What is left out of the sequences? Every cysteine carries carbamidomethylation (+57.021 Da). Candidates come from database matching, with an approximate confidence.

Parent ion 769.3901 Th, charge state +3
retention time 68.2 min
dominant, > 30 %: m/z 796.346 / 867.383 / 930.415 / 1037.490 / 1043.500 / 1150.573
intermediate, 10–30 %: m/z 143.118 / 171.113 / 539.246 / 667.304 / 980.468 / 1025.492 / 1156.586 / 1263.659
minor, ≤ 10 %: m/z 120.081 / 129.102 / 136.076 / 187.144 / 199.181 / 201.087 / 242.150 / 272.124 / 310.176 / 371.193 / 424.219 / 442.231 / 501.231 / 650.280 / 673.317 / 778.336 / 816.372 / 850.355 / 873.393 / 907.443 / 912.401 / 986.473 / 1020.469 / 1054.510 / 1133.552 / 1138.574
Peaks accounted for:
y1-H2O	129.102
Y immonium	136.076
a2	143.118
b2	171.113
internal AE	201.087
b3	242.150
internal AEA	272.124
y2	310.176
b4	371.193
y3	424.219
b5	442.231
y4	539.246
y5-NH3	650.280
y5	667.304
y6-H2O	778.336
y6	796.346
b9	816.372
y7-NH3	850.355
y7	867.383
b10-H2O	912.401
b10	930.415
y8	980.468
y9-NH3	1020.469
b11-H2O	1025.492
y9	1037.490
b11	1043.500
y10-NH3	1133.552
b12-H2O	1138.574
y10	1150.573
b12	1156.586
y11	1263.659
Putative IDs:
#1 AVAEATSGENLLIGIAEQDNYK (almost certain)
PTMs: none; Theoretical neutral mass: 2305.1438 Da; Precursor mass error: +2.0 ppm; Intensity explained: 92%; Specificity: one end was not made by the enzyme; Order not shown by the fragments: A1-V2, T6-E9, Y21-K22

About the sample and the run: Enzymatic digestion was performed using trypsin. The mass spectrometer used for acquisition was Orbitrap Exploris 480.